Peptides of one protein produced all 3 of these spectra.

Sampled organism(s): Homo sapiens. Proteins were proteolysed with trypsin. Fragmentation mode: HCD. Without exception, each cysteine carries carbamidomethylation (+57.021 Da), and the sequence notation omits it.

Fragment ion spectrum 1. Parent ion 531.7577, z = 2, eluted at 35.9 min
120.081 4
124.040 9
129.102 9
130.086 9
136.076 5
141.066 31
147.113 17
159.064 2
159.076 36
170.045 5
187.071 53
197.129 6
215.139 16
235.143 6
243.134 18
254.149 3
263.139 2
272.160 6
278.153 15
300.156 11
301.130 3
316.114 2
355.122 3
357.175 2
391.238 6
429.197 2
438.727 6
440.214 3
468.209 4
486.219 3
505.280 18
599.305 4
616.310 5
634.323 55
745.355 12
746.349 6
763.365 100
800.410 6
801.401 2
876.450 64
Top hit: GEIEENLMK (prob. 0.90)
Matched peaks: 129.102 y1-18, 130.086 y1-17, 147.113 y1, 159.076 a2, 187.071 b2, 215.139 internal-EI-28, 243.134 internal-EI, 272.160 a3, 278.153 y2, 300.156 b3, 357.175 internal-ENL, 391.238 y3, 429.197 b4, 438.727 y7^2, 486.219 internal-IEEN, 505.280 y4, 616.310 y5-18, 634.323 y5, 745.355 y6-18, 763.365 y6, 876.450 y7

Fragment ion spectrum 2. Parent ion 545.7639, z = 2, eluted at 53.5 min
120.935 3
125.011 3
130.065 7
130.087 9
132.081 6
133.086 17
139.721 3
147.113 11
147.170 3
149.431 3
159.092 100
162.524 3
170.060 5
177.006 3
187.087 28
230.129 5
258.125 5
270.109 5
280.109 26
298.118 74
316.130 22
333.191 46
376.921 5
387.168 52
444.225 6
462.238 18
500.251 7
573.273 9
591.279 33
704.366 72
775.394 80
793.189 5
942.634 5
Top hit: [+42.0106]-SWALEEWK (prob. 0.99)
Matched peaks: 130.087 y1-17, 147.113 y1, 159.092 W immonium, 230.129 internal-WA-28, 258.125 internal-WA, 298.118 b2-18, 316.130 b2, 333.191 y2, 387.168 b3, 444.225 y3-18, 462.238 y3, 500.251 b4, 573.273 y4-18, 591.279 y4, 704.366 y5, 775.394 y6

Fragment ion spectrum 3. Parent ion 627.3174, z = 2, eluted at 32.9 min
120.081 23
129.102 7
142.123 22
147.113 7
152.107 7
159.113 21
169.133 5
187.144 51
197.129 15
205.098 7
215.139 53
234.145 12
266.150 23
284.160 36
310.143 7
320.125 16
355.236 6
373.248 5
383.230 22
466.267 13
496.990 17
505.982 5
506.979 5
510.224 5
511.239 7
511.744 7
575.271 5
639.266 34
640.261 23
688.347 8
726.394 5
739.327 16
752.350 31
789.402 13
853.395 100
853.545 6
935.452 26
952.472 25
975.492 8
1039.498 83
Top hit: LTSVTLEM[+15.9949]ESK (prob. 0.99)
Matched peaks: 129.102 y1-18, 147.113 y1, 187.144 a2, 197.129 b2-18, 215.139 b2, 234.145 y2, 284.160 b3-18, 383.230 b4-18, 510.224 y4, 511.744 y9-17^2, 575.271 y5-64, 639.266 y5, 688.347 y6-64, 752.350 y6, 789.402 y7-64, 853.395 y7, 952.472 y8, 1039.498 y9

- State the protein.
  Centromere protein F (CENPF, P49454).